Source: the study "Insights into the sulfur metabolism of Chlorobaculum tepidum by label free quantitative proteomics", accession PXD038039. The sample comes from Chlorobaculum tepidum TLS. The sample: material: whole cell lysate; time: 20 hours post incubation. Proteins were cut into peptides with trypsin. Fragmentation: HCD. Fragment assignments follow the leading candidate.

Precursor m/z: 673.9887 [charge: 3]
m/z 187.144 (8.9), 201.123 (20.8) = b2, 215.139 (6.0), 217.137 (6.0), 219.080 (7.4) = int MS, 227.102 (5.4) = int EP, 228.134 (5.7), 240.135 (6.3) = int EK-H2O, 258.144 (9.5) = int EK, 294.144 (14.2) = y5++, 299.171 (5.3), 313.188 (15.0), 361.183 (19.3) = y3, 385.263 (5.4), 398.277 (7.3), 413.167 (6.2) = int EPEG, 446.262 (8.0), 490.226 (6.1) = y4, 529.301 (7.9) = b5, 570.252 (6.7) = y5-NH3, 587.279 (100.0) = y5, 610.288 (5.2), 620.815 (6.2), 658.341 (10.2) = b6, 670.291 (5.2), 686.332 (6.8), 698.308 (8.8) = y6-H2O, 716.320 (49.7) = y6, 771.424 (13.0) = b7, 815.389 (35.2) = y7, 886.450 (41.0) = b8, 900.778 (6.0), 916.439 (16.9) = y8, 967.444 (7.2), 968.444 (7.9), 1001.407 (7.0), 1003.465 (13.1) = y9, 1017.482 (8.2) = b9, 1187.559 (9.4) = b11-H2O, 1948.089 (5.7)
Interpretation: SIEKAEIDMSTVEPEGER
Estimated confidence: very strong
Lower-ranked matches: none in contention
Mass error: -1.2 ppm | Intensity explained: 77% | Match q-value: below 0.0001 | Protein match: Chaperone protein HtpG (htpG, Q8KE61) | Location: 480-497 | Organism: Chlorobaculum tepidum